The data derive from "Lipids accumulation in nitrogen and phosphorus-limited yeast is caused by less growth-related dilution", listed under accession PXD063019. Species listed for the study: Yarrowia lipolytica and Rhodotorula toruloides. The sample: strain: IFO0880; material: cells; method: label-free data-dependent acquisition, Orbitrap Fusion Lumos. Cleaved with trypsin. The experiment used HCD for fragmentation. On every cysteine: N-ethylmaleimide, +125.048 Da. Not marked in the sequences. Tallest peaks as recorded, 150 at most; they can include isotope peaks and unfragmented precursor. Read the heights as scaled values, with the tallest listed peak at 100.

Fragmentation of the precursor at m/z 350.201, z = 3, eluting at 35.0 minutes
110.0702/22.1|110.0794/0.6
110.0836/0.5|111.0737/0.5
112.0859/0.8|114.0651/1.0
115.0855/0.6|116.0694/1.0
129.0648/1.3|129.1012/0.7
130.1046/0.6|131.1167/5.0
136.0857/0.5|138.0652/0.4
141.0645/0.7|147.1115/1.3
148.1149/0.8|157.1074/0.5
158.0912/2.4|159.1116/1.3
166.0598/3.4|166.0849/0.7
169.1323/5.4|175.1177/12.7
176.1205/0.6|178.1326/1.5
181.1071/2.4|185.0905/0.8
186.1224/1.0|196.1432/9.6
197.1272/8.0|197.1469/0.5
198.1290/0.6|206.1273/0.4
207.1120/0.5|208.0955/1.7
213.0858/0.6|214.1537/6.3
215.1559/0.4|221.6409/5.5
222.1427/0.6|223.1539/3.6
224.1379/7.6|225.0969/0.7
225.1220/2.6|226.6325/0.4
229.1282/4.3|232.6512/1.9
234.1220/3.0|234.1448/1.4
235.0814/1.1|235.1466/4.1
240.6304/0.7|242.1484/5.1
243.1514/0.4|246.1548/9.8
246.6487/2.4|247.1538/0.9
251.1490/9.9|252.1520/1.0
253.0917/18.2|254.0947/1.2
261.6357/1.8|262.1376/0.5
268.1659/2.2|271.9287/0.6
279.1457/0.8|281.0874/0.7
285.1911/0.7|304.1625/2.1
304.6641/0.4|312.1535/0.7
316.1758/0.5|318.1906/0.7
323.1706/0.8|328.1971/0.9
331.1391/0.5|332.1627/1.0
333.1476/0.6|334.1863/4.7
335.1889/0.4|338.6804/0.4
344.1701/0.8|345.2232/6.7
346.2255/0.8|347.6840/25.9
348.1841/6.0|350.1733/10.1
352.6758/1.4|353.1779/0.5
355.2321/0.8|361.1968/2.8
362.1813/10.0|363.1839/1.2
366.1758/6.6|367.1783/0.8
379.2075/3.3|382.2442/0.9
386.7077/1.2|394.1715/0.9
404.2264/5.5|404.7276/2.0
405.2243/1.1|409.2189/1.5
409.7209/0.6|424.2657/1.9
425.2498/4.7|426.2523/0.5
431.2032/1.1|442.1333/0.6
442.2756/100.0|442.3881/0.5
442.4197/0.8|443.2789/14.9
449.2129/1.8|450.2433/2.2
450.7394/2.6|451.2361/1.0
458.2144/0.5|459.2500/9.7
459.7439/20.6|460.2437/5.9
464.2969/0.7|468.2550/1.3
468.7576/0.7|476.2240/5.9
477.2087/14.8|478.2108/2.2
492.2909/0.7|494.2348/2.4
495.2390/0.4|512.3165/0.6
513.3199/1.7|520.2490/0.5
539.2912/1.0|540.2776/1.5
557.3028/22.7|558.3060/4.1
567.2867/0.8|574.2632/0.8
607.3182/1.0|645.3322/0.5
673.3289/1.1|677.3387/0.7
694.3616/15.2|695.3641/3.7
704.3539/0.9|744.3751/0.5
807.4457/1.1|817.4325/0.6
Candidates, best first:
* IQLHDPVAR	high
Elemental formula: C46H77N15O13 | Calculated mass: 1047.5825 Da | Intensity explained: 75% | Bond coverage: 8 of 8 | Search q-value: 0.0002 | Observed mass: 1047.581 Da | Order not fixed by the main ion series: none
What each peak is: 175.1177: y1 | 246.1548: y2 | 345.2232: y3 | 442.2756: y4 | 221.6409: y4(2+) | 557.3028: y5 | 694.3616: y6 | 347.6840: y6(2+) | 807.4457: y7 | 404.2264: y7(2+) | 468.2550: y8(2+) | 242.1484: b2 | 355.2321: b3 | 492.2909: b4 | 246.6487: b4(2+) | 607.3182: b5 | 304.1625: b5(2+) | 157.1074: y1-H2O | 158.0912: y1-NH3 | 229.1282: y2-NH3 | 328.1971: y3-NH3 | 424.2657: y4-H2O | 425.2498: y4-NH3 | 539.2912: y5-H2O | 540.2776: y5-NH3 | 677.3387: y6-NH3 | 338.6804: y6-H2O(2+) | 459.2500: y8-H2O(2+) | 459.7439: y8-NH3(2+) | 224.1379: b2-H2O | 225.1220: b2-NH3 | 214.1537: a2 | 464.2969: a4 | 169.1323: int PV-CO | 185.0905: int DP-CO | 197.1272: int PV | 213.0858: int DP | 223.1539: int LH-CO | 225.0969: int HD-CO | 251.1490: int LH | 253.0917: int HD | 268.1659: int PVA | 312.1535: int DPV | 366.1758: int LHD | 379.2075: int QLH | 449.2129: int HDPV | 494.2348: int QLHD | 110.0702: Imm-H | 112.0859: Imm-R-NH3 | 111.0737: Imm-H 13C | 176.1205: y1 13C | 198.1290: int PV 13C | 215.1559: a2 13C | 222.1427: y4(2+) 13C | 243.1514: b2 13C | 252.1520: int LH 13C | 254.0947: int HD 13C | 304.6641: b5(2+) 13C | 346.2255: y3 13C | 348.1841: y6(2+) 13C | 367.1783: int LHD 13C | 404.7276: y7(2+) 13C | 426.2523: y4-NH3 13C | 443.2789: y4 13C | 460.2437: y8-NH3(2+) 13C | 468.7576: y8(2+) 13C | 495.2390: int QLHD 13C | 558.3060: y5 13C | 695.3641: y6 13C